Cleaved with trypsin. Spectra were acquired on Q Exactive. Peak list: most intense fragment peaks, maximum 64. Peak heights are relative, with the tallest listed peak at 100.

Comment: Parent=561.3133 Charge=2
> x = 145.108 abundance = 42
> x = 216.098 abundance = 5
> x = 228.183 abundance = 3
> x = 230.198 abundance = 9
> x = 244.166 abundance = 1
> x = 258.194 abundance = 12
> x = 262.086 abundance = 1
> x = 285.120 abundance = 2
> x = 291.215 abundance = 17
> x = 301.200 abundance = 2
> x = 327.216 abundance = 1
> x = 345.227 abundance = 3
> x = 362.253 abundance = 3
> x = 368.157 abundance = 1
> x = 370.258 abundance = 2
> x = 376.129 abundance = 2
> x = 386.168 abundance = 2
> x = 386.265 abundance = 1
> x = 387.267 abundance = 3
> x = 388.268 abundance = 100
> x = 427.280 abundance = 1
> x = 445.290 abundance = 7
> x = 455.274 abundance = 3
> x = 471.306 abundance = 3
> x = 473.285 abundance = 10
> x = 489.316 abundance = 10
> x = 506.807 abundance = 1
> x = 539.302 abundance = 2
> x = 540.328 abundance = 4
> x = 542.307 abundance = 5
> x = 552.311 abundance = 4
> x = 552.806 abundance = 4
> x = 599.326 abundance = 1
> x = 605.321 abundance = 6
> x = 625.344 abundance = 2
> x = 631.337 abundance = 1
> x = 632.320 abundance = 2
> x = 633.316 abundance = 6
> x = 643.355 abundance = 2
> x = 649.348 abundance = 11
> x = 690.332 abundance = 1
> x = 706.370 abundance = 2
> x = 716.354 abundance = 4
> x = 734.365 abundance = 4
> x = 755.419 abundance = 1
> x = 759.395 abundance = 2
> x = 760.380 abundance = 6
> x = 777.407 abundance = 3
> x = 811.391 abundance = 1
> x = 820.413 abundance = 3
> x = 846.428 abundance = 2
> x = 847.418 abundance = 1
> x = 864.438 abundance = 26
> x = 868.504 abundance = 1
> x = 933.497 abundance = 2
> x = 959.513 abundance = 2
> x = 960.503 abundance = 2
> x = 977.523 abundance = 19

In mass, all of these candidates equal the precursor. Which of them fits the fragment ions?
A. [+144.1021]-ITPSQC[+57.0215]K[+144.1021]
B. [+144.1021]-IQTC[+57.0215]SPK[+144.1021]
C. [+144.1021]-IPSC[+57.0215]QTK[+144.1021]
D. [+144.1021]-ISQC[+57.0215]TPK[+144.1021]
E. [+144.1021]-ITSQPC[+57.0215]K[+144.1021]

Select D ([+144.1021]-ISQC[+57.0215]TPK[+144.1021]). Matched fragment ions of the b and y series: 3 for A, 5 for B, 3 for C, 11 for D and 3 for E.

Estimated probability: 99%
Peak identities:
m/z 388.268: y2
m/z 145.108: tag ion
m/z 864.438: y6
m/z 291.215: y1
m/z 258.194: b1
m/z 649.348: y4
m/z 489.316: y3
m/z 473.285: b3
m/z 230.198: a1
m/z 445.290: a3
m/z 633.316: b4
m/z 605.321: a4
m/z 760.380: y5-NH3
m/z 216.098: SQ internal
m/z 552.806: p-NH3++
m/z 734.365: b5
m/z 552.311: p-H2O++
m/z 716.354: b5-H2O
m/z 345.227: b2
m/z 455.274: b3-H2O
m/z 777.407: y5
m/z 471.306: y3-H2O
m/z 376.129: SQC[+57.0215] internal
m/z 846.428: y6-H2O
m/z 370.258: y2-H2O
m/z 632.320: y4-NH3
m/z 759.395: y5-H2O
m/z 706.370: a5
m/z 847.418: y6-NH3
m/z 631.337: y4-H2O
m/z 327.216: b2-H2O
m/z 262.086: C[+57.0215]T internal